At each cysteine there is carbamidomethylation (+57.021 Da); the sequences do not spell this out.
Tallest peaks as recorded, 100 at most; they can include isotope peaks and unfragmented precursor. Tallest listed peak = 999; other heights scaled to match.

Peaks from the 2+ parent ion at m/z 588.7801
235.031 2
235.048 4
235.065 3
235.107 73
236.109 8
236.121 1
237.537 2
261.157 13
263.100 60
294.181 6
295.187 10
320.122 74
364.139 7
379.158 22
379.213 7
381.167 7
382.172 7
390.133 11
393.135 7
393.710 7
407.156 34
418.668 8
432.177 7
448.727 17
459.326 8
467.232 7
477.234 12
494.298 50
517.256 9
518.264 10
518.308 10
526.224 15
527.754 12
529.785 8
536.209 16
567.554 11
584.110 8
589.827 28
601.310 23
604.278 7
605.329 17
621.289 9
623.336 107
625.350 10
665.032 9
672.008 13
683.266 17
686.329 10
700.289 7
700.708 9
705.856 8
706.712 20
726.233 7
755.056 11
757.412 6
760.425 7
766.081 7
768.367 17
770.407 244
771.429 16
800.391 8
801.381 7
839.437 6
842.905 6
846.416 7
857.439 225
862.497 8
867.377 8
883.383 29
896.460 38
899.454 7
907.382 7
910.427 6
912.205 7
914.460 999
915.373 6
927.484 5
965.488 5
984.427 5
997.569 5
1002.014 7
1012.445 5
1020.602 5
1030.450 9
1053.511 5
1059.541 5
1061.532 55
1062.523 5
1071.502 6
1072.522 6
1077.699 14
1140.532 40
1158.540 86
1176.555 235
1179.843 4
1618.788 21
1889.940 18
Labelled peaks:
  294.18 y2
  494.30 y3
  623.34 y4
  770.41 y5
  857.44 y6
  914.46 y7
  1061.53 y8
  263.10 b2
  320.12 b3
  407.16 b4
  683.27 b6
  883.38 b7
  1030.45 b8
  605.33 y4-H2O
  839.44 y6-H2O
  896.46 y7-H2O
  448.73 y7-H2O^2
  536.21 b5-H2O
  1012.45 b8-H2O
  235.11 a2
  379.16 a4
  1176.56 precursor
  477.23 int. FEK[Lactyl]
  236.11 a2 M+1
Sequence: DFGSFEK[Lactyl]FK (good)
Modified residues: lactylation on K7
Monoisotopic mass: 1175.5499 Da
Precursor mass error: -3.6 ppm
Bonds covered: 8 of 8
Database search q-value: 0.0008
Neutral mass: 1175.546 Da

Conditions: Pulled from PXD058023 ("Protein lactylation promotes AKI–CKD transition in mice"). Origin (species): Mus musculus. Recorded for this sample: material: kidney. Proteins were cut into peptides with trypsin. MS used: timsTOF Pro. Charge deconvolution was applied to those fragments whose charge was readable.